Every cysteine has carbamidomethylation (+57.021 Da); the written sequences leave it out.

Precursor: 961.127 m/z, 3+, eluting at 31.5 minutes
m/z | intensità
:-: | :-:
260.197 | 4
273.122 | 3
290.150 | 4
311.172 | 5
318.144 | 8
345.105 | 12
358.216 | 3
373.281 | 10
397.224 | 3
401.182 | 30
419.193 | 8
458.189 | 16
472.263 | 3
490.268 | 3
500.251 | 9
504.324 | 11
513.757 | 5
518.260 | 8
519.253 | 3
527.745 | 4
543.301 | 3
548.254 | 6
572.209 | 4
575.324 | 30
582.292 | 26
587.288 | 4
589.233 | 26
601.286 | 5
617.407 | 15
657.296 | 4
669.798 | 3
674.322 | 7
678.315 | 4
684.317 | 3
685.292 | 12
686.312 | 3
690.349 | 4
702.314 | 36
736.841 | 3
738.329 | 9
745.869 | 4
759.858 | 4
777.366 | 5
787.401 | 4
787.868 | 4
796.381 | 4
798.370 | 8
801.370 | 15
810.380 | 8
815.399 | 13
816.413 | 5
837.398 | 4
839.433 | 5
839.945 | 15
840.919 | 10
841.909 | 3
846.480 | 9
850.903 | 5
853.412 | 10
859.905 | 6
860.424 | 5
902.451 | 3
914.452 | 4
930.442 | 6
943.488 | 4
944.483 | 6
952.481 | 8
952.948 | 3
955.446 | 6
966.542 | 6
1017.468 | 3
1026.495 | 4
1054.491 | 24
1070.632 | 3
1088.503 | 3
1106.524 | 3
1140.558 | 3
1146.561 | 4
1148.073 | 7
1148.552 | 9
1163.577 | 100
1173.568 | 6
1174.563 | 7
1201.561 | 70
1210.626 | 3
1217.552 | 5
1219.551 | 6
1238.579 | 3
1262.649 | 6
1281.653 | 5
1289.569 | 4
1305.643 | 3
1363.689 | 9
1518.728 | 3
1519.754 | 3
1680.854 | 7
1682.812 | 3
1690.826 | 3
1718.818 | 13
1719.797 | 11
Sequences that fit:
1. GGPNVRDDSGVFPGYTVPNVYDPMISK 90%
Modified residues: none | Theoretical neutral mass: 2880.3752 Da | Cleavages seen: 10 of 26 | Observed mass: 2880.359 Da | Cleavage: one end was not made by the enzyme
Identified fragments: [(311.172, "internal PNV"), (318.144, "internal PGY"), (419.193, "internal PGYT"), (518.260, "internal PGYTV"), (527.745, "b11^2+"), (575.324, "y5"), (582.292, "y10^2+"), (601.286, "b12^2+"), (669.798, "b14-NH3^2+"), (678.315, "b14^2+"), (686.312, "internal PNVYDP"), (690.349, "y6"), (759.858, "b15^2+"), (801.370, "b16-H2O^2+"), (810.380, "b16^2+"), (840.919, "y15^2+"), (850.903, "b17-H2O^2+"), (853.412, "y7"), (859.905, "b17^2+"), (914.452, "y16^2+"), (952.481, "y8"), (955.446, "prec-NH3^3+"), (1026.495, "a11"), (1054.491, "b11"), (1146.561, "y10-NH3"), (1163.577, "y10"), (1173.568, "a12"), (1174.563, "a12 isotope"), (1201.561, "b12"), (1262.649, "y11"), (1363.689, "y12"), (1680.854, "y15"), (1690.826, "a17"), (1718.818, "b17")]

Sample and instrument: The origin of the sample is Myxococcus xanthus DK 1622. Sample details: strain: DK1622 background; material: cells. Digest: trypsin. MS instrument: Orbitrap Exploris 480 | fragmentation: HCD.